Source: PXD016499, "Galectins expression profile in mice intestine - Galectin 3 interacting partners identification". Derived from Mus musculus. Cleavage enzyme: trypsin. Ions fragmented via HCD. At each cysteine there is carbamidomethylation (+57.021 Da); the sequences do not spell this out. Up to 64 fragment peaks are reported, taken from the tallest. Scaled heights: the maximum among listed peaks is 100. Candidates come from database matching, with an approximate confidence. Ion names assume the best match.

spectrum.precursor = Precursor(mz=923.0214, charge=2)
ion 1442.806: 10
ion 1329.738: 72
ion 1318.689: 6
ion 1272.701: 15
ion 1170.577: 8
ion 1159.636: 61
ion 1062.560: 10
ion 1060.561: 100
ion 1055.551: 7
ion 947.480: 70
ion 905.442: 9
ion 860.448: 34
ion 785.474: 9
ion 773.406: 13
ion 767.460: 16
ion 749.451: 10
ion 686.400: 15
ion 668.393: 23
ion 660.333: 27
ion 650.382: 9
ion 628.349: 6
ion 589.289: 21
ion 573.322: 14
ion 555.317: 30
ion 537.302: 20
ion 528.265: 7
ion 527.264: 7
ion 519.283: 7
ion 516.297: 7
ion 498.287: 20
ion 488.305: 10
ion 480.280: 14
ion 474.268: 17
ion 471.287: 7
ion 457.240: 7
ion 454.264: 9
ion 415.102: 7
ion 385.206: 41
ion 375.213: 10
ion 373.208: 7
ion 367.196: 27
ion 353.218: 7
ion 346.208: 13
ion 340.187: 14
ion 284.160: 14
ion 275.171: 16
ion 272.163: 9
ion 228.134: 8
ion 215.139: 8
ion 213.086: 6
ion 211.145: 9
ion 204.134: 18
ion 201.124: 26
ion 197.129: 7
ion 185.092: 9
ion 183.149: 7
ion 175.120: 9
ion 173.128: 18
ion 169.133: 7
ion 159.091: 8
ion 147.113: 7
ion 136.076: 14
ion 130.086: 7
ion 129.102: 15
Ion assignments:
y1-H2O 129.102
y1-NH3 130.086
y1 147.113
a2 173.128
internal LT-H2O 197.129
b2 201.124
y2 204.134
internal LT 215.139
y3 275.171
b3-H2O 284.160
y4 346.208
internal TTLG 373.208
b4-H2O 385.206
y5-NH3 457.240
y5 474.268
a5 488.305
b5-H2O 498.287
b5 516.297
b6-H2O 555.317
b6 573.322
y6 589.289
y13-NH3^2 628.349
y7 660.333
b7-H2O 668.393
b7 686.400
b8-H2O 767.460
y8 773.406
b8 785.474
y9 860.448
y10 947.480
y11 1060.561
y12 1159.636
y13 1272.701
y14 1329.738
y15 1442.806
Suggested sequence: SLTTLGLVISSLADQAAGK
Conf.: 0.99
Modified residues: none
Monoisotopic mass: 1844.0255 Da
Mass error: +1.5 ppm
Backbone bonds with an ion: 16 of 18
Source protein: Kinesin-like protein KIF13A (Kif13a, Q9EQW7)
Protein positions: 278-296
Observed mass: 1844.028 Da